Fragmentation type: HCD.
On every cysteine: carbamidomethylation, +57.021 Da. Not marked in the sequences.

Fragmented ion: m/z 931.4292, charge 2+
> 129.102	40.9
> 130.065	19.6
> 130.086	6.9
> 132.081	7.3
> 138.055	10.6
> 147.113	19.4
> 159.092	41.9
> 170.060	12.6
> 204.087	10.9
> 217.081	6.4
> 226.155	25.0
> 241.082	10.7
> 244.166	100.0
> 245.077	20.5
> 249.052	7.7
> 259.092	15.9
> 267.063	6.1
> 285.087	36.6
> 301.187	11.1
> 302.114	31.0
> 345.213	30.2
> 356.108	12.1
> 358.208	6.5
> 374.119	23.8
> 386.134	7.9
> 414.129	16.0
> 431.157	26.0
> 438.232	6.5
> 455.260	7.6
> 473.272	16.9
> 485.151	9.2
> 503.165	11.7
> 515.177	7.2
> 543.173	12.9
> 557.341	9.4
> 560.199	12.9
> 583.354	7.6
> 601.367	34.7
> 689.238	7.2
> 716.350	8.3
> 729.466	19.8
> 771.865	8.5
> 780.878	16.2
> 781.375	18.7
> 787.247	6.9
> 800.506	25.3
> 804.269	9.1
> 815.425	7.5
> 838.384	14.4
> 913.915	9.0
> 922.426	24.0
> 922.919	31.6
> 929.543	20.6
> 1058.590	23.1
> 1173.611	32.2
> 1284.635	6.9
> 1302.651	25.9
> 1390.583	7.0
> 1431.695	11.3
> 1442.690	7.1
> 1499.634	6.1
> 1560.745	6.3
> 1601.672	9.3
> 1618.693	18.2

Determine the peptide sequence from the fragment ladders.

The precursor's neutral mass is 1860.844 Da, given m/z 931.4292 and charge 2+.

The y series goes from the C-terminus, and its starting value is water plus a proton (19.018):
y1 147.113: +128.095 = K
y2 244.166: +97.053 = P
y3 345.213: +101.047 = T
y4 473.272: +128.059 = Q
y5 601.367: +128.095 = K
y6 729.466: +128.099 = K
y7 800.506: +71.040 = A
y8 929.543: +129.037 = E
y9 1058.590: +129.047 = E
y10 1173.611: +115.021 = D
y11 1302.651: +129.040 = E
y12 1431.695: +129.044 = E
y13 1560.745: +129.050 = E
Between the last y ion and the whole peptide (MH+): 301.11 = tentatively D + W, order unknown

The b series goes from the N-terminus, and its starting value is a proton (1.007):
b2 302.114: +301.107 = tentatively D + W, order unknown
b3 431.157: +129.043 = E
b4 560.199: +129.042 = E
b5 689.238: +129.039 = E
b6 804.269: +115.031 = D
b 1618.693: +814.424 = an unassigned stretch
The last b ion falls 225.15 short of MH+ minus water, which corresponds to tentatively K + P, order unknown

So far the sequence reads <gap 301.107>EEEDEEAKKQTPK, with masses in place of the unread parts.

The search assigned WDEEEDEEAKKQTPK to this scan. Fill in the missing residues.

301.107 Da is WD, whose residues add up to 301.106.
Total: 1860.838 Da calculated, 1860.844 Da from the precursor.

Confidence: 99%
Marked peaks: 129.102 y(1)-H2O | 130.086 y(1)-NH3 | 147.113 y(1) | 159.092 imm W | 217.081 internal DE-CO | 226.155 y(2)-H2O | 241.082 internal EE-H2O | 244.166 y(2) | 245.077 internal DE | 259.092 internal EE | 302.114 b(2) | 345.213 y(3) | 356.108 internal DEE-H2O | 358.208 internal KQT | 374.119 internal DEE | 431.157 b(3) | 455.260 y(4)-H2O | 473.272 y(4) | 503.165 internal DEEE | 560.199 b(4) | 583.354 y(5)-H2O | 601.367 y(5) | 689.238 b(5) | 716.350 y(12)++ | 729.466 y(6) | 771.865 y(13)-H2O++ | 780.878 y(13)++ | 781.375 y(13)++ 13C | 800.506 y(7) | 804.269 b(6) | 838.384 y(14)++ | 922.426 p-H2O++ | 922.919 p-NH3++ | 929.543 y(8) | 1058.590 y(9) | 1173.611 y(10) | 1284.635 y(11)-H2O | 1302.651 y(11) | 1431.695 y(12) | 1499.634 b(12)-H2O | 1560.745 y(13) | 1601.672 b(13)-NH3 | 1618.693 b(13)